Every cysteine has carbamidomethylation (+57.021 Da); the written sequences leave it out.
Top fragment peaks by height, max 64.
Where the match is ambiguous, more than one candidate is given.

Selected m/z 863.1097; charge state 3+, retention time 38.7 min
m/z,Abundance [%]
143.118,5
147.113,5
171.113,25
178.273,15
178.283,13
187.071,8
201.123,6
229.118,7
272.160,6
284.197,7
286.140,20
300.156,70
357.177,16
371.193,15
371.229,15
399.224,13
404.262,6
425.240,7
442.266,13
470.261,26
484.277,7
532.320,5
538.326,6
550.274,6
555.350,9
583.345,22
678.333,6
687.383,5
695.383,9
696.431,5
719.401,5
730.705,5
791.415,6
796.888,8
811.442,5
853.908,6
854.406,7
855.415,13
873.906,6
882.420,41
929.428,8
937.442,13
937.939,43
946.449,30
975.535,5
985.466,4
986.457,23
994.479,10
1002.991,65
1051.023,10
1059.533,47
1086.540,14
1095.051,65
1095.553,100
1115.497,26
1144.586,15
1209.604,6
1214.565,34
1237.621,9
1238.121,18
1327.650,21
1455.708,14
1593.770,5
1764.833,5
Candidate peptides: {"LGEVALLQGNHQIVEMCYQRTK": "99%"}
Chemical formula: C111H183N33O34S2 | Cleavages seen: 20 of 21 | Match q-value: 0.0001 | Measured neutral mass: 2586.307 Da | Order taken from the database: R20-T21
Identified fragments: 147.113 y1, 404.262 y3, 532.320 y4, 695.383 y5, 855.415 y6, 986.457 y7, 1115.497 y8, 1214.565 y9, 1327.650 y10, 1455.708 y11, 796.888 y12 2+, 853.908 y13 2+, 882.420 y14 2+, 946.449 y15 2+, 1002.991 y16 2+, 1059.533 y17 2+, 1095.051 y18 2+, 1144.586 y19 2+, 1237.621 y21 2+, 171.113 b2, 300.156 b3, 399.224 b4, 470.261 b5, 583.345 b6, 696.431 b7, 687.383 b13 2+, 873.906 y14-NH3 2+, 937.442 y15-H2O 2+, 937.939 y15-NH3 2+, 994.479 y16-NH3 2+, 1051.023 y17-NH3 2+, 1086.540 y18-NH3 2+, 143.118 a2, 272.160 a3, 371.229 a4, 442.266 a5, 555.350 a6, 187.071 int(GE), 201.123 int(EV-CO), 229.118 int(EV), 284.197 int(VAL), 286.140 int(GEV), 357.177 int(GEVA), 854.406 y13 2+ iso1, 1095.553 y18 2+ iso1, 1238.121 y21 2+ iso1

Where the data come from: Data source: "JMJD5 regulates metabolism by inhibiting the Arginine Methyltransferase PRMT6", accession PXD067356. The study's record names Homo sapiens and Mus musculus. Experimental condition: genotype: JMJD5 wild type. Digestion protease: trypsin. Mass spectrometer Orbitrap Fusion Lumos, fragmentation HCD.